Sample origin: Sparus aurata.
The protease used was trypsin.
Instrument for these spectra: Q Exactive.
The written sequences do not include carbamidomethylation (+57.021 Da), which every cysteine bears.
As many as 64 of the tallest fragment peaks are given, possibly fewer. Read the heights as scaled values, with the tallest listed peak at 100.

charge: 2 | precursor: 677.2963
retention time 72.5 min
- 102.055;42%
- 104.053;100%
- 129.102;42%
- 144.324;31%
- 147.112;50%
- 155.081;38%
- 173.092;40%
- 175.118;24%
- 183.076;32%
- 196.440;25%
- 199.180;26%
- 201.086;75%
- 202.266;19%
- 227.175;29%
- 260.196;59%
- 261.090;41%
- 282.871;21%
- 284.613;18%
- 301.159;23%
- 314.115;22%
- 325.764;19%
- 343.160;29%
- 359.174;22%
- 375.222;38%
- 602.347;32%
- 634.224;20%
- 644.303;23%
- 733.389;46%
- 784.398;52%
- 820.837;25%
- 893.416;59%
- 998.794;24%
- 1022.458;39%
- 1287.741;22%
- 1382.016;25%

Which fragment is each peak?
102.06 (a1), 104.05 (immonium M), 129.10 (y1-H2O), 147.11 (y1), 173.09 (a2), 183.08 (b2-H2O), 201.09 (b2), 260.20 (y2), 261.09 (int(ME)), 314.12 (b3-H2O), 343.16 (int(NLD)), 359.17 (int(MNL)), 375.22 (y3), 602.35 (y5), 733.39 (y6), 893.42 (y7), 1022.46 (y8)

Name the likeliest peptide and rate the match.
EAMECMNLDIK
Confidence in the match: 99%
Other contenders: none in contention

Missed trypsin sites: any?
None.

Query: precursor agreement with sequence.
Since the calculated m/z is 677.2960, the error works out to +0.4 ppm.

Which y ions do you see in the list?
y1, y2, y3, y5, y6, y7 and y8.